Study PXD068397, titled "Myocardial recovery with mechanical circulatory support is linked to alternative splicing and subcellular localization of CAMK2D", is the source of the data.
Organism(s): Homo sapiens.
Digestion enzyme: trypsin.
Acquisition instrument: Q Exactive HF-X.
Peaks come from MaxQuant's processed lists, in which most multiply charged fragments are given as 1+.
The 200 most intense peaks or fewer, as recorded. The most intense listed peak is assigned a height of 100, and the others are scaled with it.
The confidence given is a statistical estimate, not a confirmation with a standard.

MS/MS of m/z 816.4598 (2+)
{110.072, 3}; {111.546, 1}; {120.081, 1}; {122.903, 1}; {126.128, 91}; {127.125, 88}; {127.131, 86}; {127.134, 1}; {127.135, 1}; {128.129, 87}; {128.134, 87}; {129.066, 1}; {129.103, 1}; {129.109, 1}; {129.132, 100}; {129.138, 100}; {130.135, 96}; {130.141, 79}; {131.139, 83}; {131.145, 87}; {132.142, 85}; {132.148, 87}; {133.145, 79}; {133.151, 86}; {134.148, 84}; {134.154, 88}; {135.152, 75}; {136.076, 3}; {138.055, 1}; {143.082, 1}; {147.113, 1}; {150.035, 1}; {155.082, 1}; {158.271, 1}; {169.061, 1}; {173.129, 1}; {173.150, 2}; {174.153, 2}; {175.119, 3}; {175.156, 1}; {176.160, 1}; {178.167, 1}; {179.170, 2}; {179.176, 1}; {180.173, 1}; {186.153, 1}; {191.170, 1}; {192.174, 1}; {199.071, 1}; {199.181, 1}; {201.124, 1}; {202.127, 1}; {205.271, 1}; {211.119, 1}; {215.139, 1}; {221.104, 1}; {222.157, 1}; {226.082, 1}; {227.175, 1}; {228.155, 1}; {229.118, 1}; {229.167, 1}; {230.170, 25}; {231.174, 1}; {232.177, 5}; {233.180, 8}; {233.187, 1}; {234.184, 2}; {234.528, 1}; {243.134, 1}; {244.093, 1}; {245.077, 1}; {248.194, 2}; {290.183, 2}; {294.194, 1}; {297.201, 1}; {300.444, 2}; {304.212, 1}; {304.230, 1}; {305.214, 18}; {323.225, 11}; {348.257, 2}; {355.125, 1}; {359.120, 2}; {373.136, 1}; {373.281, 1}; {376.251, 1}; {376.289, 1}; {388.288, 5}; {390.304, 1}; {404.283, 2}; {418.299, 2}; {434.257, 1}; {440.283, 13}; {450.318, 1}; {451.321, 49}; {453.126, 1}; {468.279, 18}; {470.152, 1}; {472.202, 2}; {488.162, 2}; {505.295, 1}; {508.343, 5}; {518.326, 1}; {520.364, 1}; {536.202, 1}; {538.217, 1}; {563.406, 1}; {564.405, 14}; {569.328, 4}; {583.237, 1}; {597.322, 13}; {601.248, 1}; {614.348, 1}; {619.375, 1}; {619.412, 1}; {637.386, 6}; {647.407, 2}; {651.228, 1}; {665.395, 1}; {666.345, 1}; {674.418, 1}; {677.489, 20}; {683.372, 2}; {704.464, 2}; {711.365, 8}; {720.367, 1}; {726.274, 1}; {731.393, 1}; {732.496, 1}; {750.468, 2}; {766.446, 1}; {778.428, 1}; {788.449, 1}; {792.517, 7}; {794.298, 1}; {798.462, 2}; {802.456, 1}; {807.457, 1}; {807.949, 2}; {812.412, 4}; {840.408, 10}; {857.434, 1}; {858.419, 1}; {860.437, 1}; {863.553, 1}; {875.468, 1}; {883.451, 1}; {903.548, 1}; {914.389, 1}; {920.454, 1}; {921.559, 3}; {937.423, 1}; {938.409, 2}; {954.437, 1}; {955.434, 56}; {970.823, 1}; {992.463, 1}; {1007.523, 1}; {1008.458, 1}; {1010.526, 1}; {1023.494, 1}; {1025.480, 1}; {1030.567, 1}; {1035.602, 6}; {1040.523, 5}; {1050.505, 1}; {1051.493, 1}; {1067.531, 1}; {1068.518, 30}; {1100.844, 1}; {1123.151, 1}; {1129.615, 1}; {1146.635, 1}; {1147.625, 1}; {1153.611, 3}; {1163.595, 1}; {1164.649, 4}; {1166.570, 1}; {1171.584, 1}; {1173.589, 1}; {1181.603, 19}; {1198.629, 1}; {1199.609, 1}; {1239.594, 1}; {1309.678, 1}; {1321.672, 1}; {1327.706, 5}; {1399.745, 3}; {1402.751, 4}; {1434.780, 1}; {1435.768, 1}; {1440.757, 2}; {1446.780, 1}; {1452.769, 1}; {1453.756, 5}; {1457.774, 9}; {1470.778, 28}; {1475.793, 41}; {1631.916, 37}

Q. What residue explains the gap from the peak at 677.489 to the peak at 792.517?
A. The spacing of 115.028 matches aspartate (D), whose residue mass is 115.027.

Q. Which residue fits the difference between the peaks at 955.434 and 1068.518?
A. Here the gap is 113.084, a match for leucine or isoleucine (L/I) with its residue mass of 113.084.

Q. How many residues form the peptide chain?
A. 8 residues.

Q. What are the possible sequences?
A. (+304.21)-YENEDLIK(+304.21), secure, 99%

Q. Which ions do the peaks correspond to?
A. y1 at 451.321; y2 at 564.405; y3 at 677.489; y4 at 792.517; y5 at 921.559; y6 at 1035.602; y7 at 1164.649; b1 at 468.279; b2 at 597.322; b3 at 711.365; b4 at 840.408; b5 at 955.434; b6 at 1068.518; b7 at 1181.603; y5-H2O at 903.548; y7-H2O at 1146.635; b5-H2O at 937.423; b5-NH3 at 938.409; b6-H2O at 1050.505; b6-NH3 at 1051.493; b7-H2O at 1163.595; a1 at 440.283; a2 at 569.328; a3 at 683.372; a4 at 812.412; a6 at 1040.523; a7 at 1153.611; parent-H2O^2 at 807.457; parent-NH3^2 at 807.949; parent at 1631.916; internal LI-CO at 199.181; internal DL-CO at 201.124; internal EN-H2O at 226.082; internal LI at 227.175; internal DL at 229.118; internal EN at 244.093; internal ED at 245.077; internal ENE-H2O at 355.125; internal NED at 359.120; internal ENE at 373.136; internal NEDL at 472.202; internal ENED at 488.162; imm(Y) at 136.076; intact tag at 305.214; reporter at 126.128; reporter at 127.125; reporter at 127.131; reporter at 127.134; reporter at 127.135; reporter at 128.129; reporter at 128.134; reporter at 129.132; reporter at 129.138; reporter at 130.135; reporter at 130.141; reporter at 131.139; reporter at 131.145; reporter at 132.142; reporter at 132.148; reporter at 133.145; reporter at 133.151; reporter at 134.148; reporter at 134.154; reporter at 135.152; internal DL-CO M+1 at 202.127